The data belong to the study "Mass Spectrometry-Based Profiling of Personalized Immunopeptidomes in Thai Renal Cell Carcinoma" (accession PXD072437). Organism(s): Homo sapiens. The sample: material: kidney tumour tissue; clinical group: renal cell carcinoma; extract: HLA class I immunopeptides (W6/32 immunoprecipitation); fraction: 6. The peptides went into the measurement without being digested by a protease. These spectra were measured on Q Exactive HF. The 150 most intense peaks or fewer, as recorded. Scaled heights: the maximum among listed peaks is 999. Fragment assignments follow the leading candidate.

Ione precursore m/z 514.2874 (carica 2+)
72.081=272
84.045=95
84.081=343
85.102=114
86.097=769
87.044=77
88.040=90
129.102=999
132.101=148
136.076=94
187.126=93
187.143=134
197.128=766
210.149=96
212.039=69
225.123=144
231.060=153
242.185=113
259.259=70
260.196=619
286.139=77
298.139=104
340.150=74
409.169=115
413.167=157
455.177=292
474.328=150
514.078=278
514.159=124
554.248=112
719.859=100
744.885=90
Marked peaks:
- y1 +I, 132.10
- y2 +K, 260.20
- y4 +TI, 474.33
- b2 +[-17.0265]-QI, 225.12
- b3 +D, 340.15
- b4 +D, 455.18
- b5 +V, 554.25
- y2-H2O, 242.19
- a1, 84.05
- a2, 197.13
- internal-DD, 231.06
- immonium V, 72.08
- immonium K-NH3, 84.08
- immonium L/I, 86.10
- immonium D, 88.04
ID: [-17.0265]-QIDDVTIKI, probability 99%
Molecular formula: C46H78N10O16; Monoisotopic mass: 1026.5597 Da; Error: +0.5 ppm; Cleavages seen: 6 of 8; Protein match: Condensin complex subunit 3 (NCAPG, Q9BPX3)